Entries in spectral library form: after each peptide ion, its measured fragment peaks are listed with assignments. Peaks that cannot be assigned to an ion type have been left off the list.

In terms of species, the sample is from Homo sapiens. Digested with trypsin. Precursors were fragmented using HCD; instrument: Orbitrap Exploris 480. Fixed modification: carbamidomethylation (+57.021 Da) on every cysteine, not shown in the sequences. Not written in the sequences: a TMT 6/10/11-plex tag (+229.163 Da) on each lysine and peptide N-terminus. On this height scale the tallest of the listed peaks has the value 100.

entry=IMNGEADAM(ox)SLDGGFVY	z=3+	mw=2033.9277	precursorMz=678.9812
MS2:
> 120.081:100 F immonium
> 136.075:37 Y immonium
> 173.129:8 internal SL-CO
> 182.081:34 y1+
> 187.071:8 internal GE
> 201.124:4 internal SL
> 217.063:6 internal M(ox)S-H2O
> 230.076:5 internal DGG
> 230.170:43 intact tag
> 235.073:6 internal M(ox)S
> 240.099:6 internal GEA-H2O
> 258.109:8 internal GEA
> 281.151:5 y2+
> 315.258:4 a1+
> 343.256:11 b1+
> 474.296:12 b2+
> 588.337:11 b3+
> 645.361:18 b4+
> 746.403:6 a5+
> 774.401:25 b5+
> 845.439:12 b6+
> 942.449:5 b7-H2O+
> 960.465:38 b7+
> 1031.499:21 b8+
//
Certainty: very strong, 99%